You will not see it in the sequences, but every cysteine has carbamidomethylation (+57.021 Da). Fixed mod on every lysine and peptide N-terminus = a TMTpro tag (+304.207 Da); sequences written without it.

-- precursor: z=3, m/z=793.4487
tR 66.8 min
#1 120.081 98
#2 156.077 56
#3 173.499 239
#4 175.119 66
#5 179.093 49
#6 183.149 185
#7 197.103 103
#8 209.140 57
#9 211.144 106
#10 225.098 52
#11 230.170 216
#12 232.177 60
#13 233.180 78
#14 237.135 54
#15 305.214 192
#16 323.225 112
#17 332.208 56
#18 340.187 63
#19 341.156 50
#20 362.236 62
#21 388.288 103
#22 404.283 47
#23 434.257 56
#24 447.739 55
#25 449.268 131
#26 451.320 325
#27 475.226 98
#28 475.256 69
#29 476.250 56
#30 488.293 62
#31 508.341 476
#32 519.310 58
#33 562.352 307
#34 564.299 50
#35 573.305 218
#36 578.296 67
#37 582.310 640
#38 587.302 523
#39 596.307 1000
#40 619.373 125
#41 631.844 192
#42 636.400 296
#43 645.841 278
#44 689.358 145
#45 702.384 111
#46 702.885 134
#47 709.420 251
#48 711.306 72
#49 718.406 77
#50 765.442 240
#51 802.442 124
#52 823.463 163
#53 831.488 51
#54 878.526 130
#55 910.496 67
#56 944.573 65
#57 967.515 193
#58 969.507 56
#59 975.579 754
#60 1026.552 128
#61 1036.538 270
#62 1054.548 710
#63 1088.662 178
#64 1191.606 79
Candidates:
1. GSIFNSGSHVLPLEQGK (confidence 99%)
Modified residues: only the fixed ones; Chemical formula: C94[13C]14H174N24[15N]4O31; Precursor mass error: -0.3 ppm; Share of listed intensity explained: 71%; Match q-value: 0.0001
Explained peaks:
120.081 F immonium
183.149 int LP-CO
197.103 int SH-CO
209.140 int HV-CO
211.144 int LP
225.098 int SH
237.135 int HV
305.214 cleaved tag
340.187 int PLE
362.236 b(1)
449.268 b(2)
451.320 y(1)
488.293 y(6)²⁺
508.341 y(2)
562.352 b(3)
587.302 b(9)-H2O²⁺
596.307 b(9)²⁺
619.373 y(3)-NH3
636.400 y(3)
645.841 b(10)²⁺
702.384 b(11)²⁺
702.885 b(11)²⁺ isotope
709.420 b(4)
765.442 y(4)
823.463 b(5)
878.526 y(5)
910.496 b(6)
967.515 b(7)
975.579 y(6)
1026.552 a(8)
1036.538 b(8)-H2O
1054.548 b(8)
1088.662 y(7)
1191.606 b(9)

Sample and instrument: This one is from Rattus norvegicus. The sample: material: whole brain. Proteolytic enzyme: trypsin. MS/MS on Orbitrap Fusion, fragmentation by HCD.